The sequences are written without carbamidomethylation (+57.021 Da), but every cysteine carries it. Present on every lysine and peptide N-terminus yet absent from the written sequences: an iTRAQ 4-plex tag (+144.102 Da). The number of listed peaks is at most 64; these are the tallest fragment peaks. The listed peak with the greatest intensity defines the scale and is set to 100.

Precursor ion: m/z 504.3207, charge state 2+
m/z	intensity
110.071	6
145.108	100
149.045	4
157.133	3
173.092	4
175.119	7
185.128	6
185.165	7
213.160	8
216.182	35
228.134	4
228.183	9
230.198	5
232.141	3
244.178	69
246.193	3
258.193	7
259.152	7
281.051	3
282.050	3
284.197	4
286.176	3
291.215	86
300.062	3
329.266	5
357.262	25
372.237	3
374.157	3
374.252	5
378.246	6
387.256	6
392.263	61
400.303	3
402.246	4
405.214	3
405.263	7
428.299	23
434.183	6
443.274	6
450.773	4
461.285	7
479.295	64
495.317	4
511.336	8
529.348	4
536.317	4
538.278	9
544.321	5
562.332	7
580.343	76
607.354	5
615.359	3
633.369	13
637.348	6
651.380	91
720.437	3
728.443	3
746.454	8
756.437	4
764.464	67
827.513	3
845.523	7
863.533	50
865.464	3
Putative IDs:
* VIATSTK, probability 85%
* VLATSTK, probability 15%
Mass alone cannot separate the I and L versions.
Modified residues: only the fixed ones; Formula: C39[13C]6H82N10[15N]2O13; Monoisotopic mass: 1006.6266 Da; Precursor mass error: +0.2 ppm; Backbone bonds with an ion: 6 of 6; Measured neutral mass: 1006.627 Da; Order taken from the database: none
Assigned peaks, taking the likeliest candidate:
291.215 → y1
392.263 → y2
479.295 → y3
580.343 → y4
651.380 → y5
764.464 → y6
244.178 → b1
357.262 → b2
428.299 → b3
529.348 → b4
374.252 → y2-H2O
461.285 → y3-H2O
562.332 → y4-H2O
633.369 → y5-H2O
746.454 → y6-H2O
511.336 → b4-H2O
216.182 → a1
329.266 → a2
400.303 → a3
495.317 → parent-H2O^2
157.133 → int(IA-CO)
173.092 → int(AT)
185.128 → int(IA)
286.176 → int(IAT)
145.108 → tag ion

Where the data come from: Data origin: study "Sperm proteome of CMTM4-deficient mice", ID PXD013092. The sample material stems from Mus musculus. Conditions of this sample: material: sperm; itraq mix: Cmtm4 knockout and wild type. Protease for the digest: trypsin. Data acquired on Q Exactive.